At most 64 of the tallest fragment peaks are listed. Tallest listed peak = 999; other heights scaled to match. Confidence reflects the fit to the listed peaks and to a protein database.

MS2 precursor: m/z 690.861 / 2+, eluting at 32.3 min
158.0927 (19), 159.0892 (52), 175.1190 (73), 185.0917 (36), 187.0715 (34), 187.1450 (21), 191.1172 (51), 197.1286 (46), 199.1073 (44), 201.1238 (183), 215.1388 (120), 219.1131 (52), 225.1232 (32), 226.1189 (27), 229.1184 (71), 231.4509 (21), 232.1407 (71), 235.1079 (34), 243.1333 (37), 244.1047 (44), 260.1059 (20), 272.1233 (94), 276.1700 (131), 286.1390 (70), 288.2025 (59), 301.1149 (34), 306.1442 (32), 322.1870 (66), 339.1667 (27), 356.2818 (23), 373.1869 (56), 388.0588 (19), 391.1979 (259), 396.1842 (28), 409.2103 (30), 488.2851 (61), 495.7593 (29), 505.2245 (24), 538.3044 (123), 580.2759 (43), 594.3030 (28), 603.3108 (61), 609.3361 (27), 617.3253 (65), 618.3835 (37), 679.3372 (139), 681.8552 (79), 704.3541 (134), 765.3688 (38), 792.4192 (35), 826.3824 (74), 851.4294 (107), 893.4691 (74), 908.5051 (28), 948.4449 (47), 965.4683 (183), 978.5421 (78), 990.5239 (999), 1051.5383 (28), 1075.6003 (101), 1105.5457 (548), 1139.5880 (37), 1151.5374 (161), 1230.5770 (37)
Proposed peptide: FKDPTIVEEFR
Est. probability: 99%
Modifications: none
Explained intensity: 53%
Order not shown by the fragments: none
Labelled peaks: {"990.52": "y8", "1105.55": "y9", "391.20": "b3", "679.34": "y5", "276.17": "b2", "215.14": "int. TI", "681.86": "parent-18^2+", "893.47": "y7", "175.12": "y1", "322.19": "y2", "617.33": "y10^2+", "373.19": "b3-18", "197.13": "int. TI-18", "199.11": "int. PT", "580.28": "y4", "792.42": "y6", "495.76": "y8^2+", "505.22": "int. VEEF", "187.15": "int. TI-28", "158.09": "y1-17"}
Likely co-fragmented peptide: DLGENFTDAEIR (2+, m/z 690.33): b2 229.12, b3 286.14, y2 288.20, y4 488.29, y5 603.31, y6 704.35, y7 851.43, y8 965.47

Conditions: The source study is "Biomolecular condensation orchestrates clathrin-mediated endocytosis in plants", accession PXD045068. Organism(s): Arabidopsis thaliana. The sample: strain: PSB-D; material: cell suspension culture. The peptides come from proteins digested with trypsin. The instrument used was Q Exactive.